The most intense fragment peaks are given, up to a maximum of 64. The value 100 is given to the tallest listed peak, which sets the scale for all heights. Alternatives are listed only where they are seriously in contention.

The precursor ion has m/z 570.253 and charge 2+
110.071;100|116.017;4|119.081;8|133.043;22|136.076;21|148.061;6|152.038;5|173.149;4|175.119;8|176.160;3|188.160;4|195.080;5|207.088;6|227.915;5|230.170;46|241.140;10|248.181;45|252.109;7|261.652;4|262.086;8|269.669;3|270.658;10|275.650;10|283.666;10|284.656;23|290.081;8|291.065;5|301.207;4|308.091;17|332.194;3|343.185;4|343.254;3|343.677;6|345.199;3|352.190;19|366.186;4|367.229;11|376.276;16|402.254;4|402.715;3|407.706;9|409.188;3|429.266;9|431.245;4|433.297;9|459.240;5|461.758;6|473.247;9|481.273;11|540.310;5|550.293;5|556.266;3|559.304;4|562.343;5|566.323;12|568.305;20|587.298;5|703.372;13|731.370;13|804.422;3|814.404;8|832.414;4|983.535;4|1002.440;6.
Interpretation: [TMT6plex]-HNSYTC[Carbamidomethyl]E
Probability correct: 99%
Also possible: none found
PTMs: a TMT 6/10/11-plex tag on the N-terminus and carbamidomethylation on C6
Elemental formula: C44[13C]4H71N12[15N]O17S
Monoisotopic mass: 1138.4916 Da
Measured neutral mass: 1138.491 Da
Termini: one end was not made by the enzyme
Peak labels:
* 110.071 = imm. H
* 133.043 = imm. C(cam)
* 136.076 = imm. Y
* 148.061 = y1
* 230.170 = tag ion
* 290.081 = y2-18
* 308.091 = y2
* 366.186 = b4^2+
* 367.229 = b1
* 407.706 = b5-18^2+
* 481.273 = b2
* 540.310 = a3
* 550.293 = b3-18
* 568.305 = b3
* 703.372 = a4
* 731.370 = b4
* 804.422 = a5
* 814.404 = b5-18
* 832.414 = b5

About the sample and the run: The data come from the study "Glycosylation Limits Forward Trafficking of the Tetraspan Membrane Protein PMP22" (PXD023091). The sample material stems from Homo sapiens. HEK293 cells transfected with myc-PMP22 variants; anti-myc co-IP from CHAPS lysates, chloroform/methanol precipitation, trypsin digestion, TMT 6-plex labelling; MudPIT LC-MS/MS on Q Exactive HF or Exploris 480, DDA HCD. Sample details: strain: HEK293; material: cell lysate; treatment: anti-myc co-immunoprecipitation (PMP22 bait); extract: anti-myc immunoprecipitate; method: TMT 6-plex, MudPIT LC-MS/MS. Proteins were digested with trypsin. These are HCD spectra.